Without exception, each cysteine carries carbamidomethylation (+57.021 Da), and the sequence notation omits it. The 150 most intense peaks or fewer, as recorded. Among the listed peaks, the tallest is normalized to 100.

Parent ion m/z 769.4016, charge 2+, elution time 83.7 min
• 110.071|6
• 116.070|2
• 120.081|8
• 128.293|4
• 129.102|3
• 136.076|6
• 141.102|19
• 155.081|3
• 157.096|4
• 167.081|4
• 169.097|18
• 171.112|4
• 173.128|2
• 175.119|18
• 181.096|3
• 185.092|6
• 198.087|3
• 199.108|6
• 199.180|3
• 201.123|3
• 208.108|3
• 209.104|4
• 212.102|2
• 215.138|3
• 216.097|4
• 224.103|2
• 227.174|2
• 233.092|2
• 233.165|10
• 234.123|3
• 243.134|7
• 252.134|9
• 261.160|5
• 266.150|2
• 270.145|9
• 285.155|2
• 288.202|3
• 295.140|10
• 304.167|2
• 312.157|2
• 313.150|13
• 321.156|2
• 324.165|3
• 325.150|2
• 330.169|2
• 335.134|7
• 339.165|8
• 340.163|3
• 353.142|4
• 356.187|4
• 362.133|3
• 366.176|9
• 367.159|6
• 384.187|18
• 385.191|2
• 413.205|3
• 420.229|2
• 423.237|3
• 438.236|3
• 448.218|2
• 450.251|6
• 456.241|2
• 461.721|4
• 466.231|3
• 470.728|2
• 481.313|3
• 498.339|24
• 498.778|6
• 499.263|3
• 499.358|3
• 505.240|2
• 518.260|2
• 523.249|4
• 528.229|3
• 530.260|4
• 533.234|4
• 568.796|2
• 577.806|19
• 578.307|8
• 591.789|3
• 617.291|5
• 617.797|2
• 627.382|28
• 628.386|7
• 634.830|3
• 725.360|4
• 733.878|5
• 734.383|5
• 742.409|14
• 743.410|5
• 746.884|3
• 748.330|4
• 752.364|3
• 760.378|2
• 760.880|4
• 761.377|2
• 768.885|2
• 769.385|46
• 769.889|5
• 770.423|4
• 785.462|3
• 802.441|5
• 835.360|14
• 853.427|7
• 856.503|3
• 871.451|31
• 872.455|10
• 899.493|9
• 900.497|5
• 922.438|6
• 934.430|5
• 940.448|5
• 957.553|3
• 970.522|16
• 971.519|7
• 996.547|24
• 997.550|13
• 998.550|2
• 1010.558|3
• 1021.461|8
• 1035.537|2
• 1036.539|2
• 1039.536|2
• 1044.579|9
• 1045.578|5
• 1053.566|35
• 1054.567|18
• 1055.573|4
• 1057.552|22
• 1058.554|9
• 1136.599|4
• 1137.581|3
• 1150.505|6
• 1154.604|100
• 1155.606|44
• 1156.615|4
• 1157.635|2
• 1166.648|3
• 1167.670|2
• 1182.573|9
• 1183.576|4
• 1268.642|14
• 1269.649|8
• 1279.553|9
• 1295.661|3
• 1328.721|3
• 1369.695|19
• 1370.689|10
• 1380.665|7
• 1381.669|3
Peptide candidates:
1. APTNPSVEDEPLLR | 0.90
Modifications: none
Elemental formula: C66H108N18O24
Theoretical neutral mass: 1536.7784 Da
Share of listed intensity explained: 55%
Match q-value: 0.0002
Protein's organism: Mus musculus
Peak identities: 141.102 -> a2; 157.096 -> internal PS-CO; 167.081 -> internal PS-H2O; 169.097 -> b2; 171.112 -> internal PT-CO; 175.119 -> y1; 181.096 -> internal PT-H2O; 185.092 -> internal PS; 198.087 -> internal TN-H2O; 199.108 -> internal PT; 199.180 -> internal LL-CO; 212.102 -> internal NP; 216.097 -> internal TN; 227.174 -> internal LL; 252.134 -> b3-H2O; 270.145 -> b3; 288.202 -> y2; 295.140 -> internal PTN-H2O; 313.150 -> internal PTN; 366.176 -> b4-H2O; 367.159 -> b4-NH3; 384.187 -> b4; 385.191 -> b4 M+1; 413.205 -> internal PSVE; 481.313 -> y4-NH3; 498.339 -> y4; 528.229 -> internal PSVED; 568.796 -> y10-H2O^2+; 577.806 -> y10^2+; 578.307 -> y10^2+ M+1; 627.382 -> y5; 628.386 -> y5 M+1; 634.830 -> y11^2+; 725.360 -> y13-NH3^2+; 733.878 -> y13^2+; 734.383 -> y13^2+ M+1; 742.409 -> y6; 743.410 -> y6 M+1; 760.880 -> precursor-NH3^2+; 761.377 -> precursor-NH3^2+ M+1; 871.451 -> y7; 872.455 -> y7 M+1; 970.522 -> y8; 971.519 -> y8 M+1; 1039.536 -> y9-H2O; 1057.552 -> y9; 1058.554 -> y9 M+1; 1136.599 -> y10-H2O; 1137.581 -> y10-NH3; 1154.604 -> y10; 1155.606 -> y10 M+1; 1156.615 -> y10 M+2; 1268.642 -> y11; 1269.649 -> y11 M+1; 1369.695 -> y12; 1370.689 -> y12 M+1
Likely also present: FLEESVSMSPEER/2 at m/z 770.35, with 261.160 -> b2; 530.260 -> y4; 617.291 -> y5; 748.330 -> y6; 835.360 -> y7; 934.430 -> y8; 1021.461 -> y9; 1150.505 -> y10; 1279.553 -> y11

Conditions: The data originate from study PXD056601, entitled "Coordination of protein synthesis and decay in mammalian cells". Sample origin: Mus musculus. Digestion: trypsin. For these measurements the instrument was Orbitrap Exploris 480 and fragmentation was done by HCD.